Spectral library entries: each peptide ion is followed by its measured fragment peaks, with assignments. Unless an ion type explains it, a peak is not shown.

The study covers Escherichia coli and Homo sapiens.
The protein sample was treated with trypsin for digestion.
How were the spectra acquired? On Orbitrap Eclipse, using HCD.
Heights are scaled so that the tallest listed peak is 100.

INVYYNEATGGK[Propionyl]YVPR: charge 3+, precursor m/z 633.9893
136.076 97 immonium Y
175.119 31 y1
186.124 14 y3 2+
197.129 12 int(VP)
211.108 12 b2-NH3
228.134 72 b2
242.150 16 int(GK[Propionyl])
244.093 14 int(NE)
255.146 12 y2-NH3
272.172 87 y2
299.172 17 int(GGK[Propionyl])
327.203 35 b3
371.241 31 y3
377.183 13 int(NVY)
490.267 12 b4
534.304 75 y4
718.426 15 y5
775.446 32 y6
832.468 100 y7
896.415 18 b7
933.515 90 y8
986.541 20 y9-H2O
1004.551 29 y9
Confidence in the match: 90%